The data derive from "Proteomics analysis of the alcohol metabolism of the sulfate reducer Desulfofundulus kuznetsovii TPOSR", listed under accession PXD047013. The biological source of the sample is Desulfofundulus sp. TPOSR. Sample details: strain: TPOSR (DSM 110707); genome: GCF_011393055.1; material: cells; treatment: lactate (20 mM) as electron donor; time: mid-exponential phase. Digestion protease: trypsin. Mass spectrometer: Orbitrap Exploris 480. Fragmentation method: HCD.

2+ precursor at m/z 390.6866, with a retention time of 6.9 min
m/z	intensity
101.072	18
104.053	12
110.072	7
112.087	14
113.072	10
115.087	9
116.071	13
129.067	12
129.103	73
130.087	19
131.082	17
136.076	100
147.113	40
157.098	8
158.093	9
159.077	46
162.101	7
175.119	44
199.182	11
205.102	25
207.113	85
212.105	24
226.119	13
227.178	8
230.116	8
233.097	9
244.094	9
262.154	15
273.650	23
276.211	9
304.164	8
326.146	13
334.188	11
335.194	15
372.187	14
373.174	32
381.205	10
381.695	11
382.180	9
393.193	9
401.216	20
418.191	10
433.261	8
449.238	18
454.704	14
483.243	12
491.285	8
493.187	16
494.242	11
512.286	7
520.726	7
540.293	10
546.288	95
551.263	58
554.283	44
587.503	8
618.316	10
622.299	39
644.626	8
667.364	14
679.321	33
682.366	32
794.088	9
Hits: {"TGAGTMSR": "fairly confident, 90%"}
Mass error: -1.2 ppm
Share of listed intensity explained: 26%
Bond coverage: 7 of 7
From protein: DUF1156 domain-containing protein (GFC01_12360, A0A6N7ISJ9)
Location: 413-420
Assigned peaks: y1 (175.119); y2 (262.154); y3 (393.193); y4 (494.242); y5 (551.263); y6 (622.299); y7 (679.321); b2 (159.077); b3 (230.116); y1-17 (158.093); b3-18 (212.105); a2 (131.082); prec-17^2 (382.180); imm. M (104.053); imm. R-17 (112.087)